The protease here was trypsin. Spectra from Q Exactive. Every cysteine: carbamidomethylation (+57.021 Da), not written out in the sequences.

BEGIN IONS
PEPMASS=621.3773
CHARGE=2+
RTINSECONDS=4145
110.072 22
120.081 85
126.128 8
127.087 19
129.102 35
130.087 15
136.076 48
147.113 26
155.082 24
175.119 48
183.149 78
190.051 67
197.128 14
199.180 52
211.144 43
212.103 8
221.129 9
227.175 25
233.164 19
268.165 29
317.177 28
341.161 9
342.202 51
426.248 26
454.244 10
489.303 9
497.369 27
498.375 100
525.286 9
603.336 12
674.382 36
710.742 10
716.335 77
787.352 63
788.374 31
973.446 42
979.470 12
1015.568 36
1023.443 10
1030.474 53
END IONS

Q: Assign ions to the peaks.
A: 129.102 (y1-H2O), 130.087 (y1-NH3), 147.113 (y1), 199.180 (a2), 227.175 (b2), 342.202 (b3), 489.303 (y5), 674.382 (y7), 1015.568 (y10)

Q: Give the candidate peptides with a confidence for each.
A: LLDLLANAGLTK
Probability: 0.99
Lower-ranked matches: -